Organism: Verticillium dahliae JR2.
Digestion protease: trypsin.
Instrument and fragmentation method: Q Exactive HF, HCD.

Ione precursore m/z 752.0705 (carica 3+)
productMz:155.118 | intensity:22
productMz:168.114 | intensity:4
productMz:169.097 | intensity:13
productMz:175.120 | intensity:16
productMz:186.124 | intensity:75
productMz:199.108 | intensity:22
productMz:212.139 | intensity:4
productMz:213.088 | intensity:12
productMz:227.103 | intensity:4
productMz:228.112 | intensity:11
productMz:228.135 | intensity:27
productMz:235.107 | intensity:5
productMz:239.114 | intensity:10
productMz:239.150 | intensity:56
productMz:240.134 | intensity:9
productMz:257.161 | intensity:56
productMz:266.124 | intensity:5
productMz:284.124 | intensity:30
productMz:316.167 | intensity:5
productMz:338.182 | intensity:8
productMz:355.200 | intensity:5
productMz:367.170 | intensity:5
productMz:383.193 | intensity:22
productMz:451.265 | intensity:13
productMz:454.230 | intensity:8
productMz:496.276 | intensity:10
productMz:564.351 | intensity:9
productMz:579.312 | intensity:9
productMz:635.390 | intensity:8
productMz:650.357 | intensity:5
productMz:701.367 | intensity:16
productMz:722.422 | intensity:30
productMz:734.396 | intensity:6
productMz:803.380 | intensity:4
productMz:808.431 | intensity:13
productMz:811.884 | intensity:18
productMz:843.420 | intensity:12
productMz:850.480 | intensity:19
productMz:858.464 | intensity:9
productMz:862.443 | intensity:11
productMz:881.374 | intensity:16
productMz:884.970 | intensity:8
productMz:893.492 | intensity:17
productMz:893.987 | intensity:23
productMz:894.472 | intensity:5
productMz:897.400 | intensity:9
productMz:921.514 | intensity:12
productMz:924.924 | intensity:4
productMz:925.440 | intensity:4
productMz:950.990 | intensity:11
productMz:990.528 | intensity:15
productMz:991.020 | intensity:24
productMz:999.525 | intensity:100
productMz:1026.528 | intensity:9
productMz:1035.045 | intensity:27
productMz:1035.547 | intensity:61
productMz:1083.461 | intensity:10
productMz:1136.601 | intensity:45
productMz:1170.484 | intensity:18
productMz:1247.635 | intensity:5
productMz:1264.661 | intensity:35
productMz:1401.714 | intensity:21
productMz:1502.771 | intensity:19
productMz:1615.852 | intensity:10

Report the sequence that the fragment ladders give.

The precursor ion at m/z 752.0705 carries charge 3+, so its neutral mass is 2253.190 Da.

From the C-terminus, the y series, with water plus one proton (19.018) as its origin:
y1 175.120: +156.102 = R
y2 338.182: +163.062 = Y
y3 451.265: +113.083 = L/I
y4 564.351: +113.086 = L/I
y5 635.390: +71.039 = A
y6 722.422: +87.032 = S
y7 850.480: +128.058 = Q
y8 921.514: +71.034 = A
y9 1035.547: +114.033 = N
y10 1136.601: +101.054 = T
y11 1264.661: +128.060 = Q
y12 1401.714: +137.053 = H
y13 1502.771: +101.057 = T
y14 1615.852: +113.081 = L/I
What is left from the last y ion to MH+: 638.34 = an unread stretch

From a start of one proton (1.007), the b ions read from the N-terminal end:
b2 186.124: +185.117 = a gap (could be G + K, in either order)
b3 257.161: +71.037 = A
b? 990.528: +733.367 = an unread stretch

b 257.161 plus y 1615.852 differs from the neutral mass plus two protons by 382.19 = an unread stretch

What the steps support is [185.117 Da]A[382.19 Da]LTHQTNAQSALLYR; they leave the rest open. L is written for L/I.

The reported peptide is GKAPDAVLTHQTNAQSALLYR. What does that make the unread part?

185.117 = GK (calculated 185.116)
382.19 = PDAV (calculated 382.185)
Calculated mass 2253.187 Da; observed 2253.190 Da.

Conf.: secure, 99%
Fragment assignments: 168.114 is b2-H2O, 169.097 is b2-NH3, 175.120 is y1, 186.124 is b2, 213.088 is internal-PD, 239.114 is internal-TH, 239.150 is b3-H2O, 240.134 is b3-NH3, 257.161 is b3, 266.124 is internal-HQ, 284.124 is internal-APD, 338.182 is y2, 367.170 is internal-THQ, 383.193 is internal-PDAV, 451.265 is y3, 496.276 is internal-PDAVL, 564.351 is y4, 635.390 is y5, 701.367 is y12²⁺, 722.422 is y6, 808.431 is y14²⁺, 850.480 is y7, 884.970 is y16-NH3²⁺, 893.492 is y16²⁺, 893.987 is y16²⁺ M+1, 921.514 is y8, 950.990 is y17²⁺, 990.528 is b10, 991.020 is y18-NH3²⁺, 999.525 is y18²⁺, 1026.528 is y19-NH3²⁺, 1035.045 is y19²⁺, 1035.547 is y9, 1136.601 is y10, 1247.635 is y11-NH3, 1264.661 is y11, 1401.714 is y12, 1502.771 is y13, 1615.852 is y14